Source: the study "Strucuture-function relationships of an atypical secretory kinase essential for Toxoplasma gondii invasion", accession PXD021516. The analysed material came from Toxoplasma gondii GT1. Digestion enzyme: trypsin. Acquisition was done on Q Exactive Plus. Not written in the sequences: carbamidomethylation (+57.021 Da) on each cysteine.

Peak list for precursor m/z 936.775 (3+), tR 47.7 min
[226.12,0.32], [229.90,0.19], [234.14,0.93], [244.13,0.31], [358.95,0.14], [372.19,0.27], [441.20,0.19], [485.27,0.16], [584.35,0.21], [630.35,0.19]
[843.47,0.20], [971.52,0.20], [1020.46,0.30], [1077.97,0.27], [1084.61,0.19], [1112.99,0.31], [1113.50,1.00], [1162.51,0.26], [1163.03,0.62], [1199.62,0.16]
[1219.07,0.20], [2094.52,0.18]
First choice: DKQLVADFWCACDDIQGRPIADSK - high
Mods: only the fixed ones
Chemical formula: C120H186N34O40S2
Monoisotopic mass: 2807.3007 Da
Explained intensity: 58%
Protein match: Putative elongation factor 1-gamma (TGGT1_300140, A0A125YG44)
Residues: 368-391
Neutral mass: 2807.303 Da
Explained peaks: {"226.12": "b(2)-18", "234.14": "y(2)", "244.13": "b(2)", "372.19": "b(3)", "485.27": "b(4)", "584.35": "b(5)", "630.35": "y(6)", "843.47": "y(8)", "971.52": "y(9)", "1084.61": "y(10)", "1112.99": "y(19)^2", "1162.51": "y(20)^2", "1199.62": "y(11)", "1219.07": "y(21)^2"}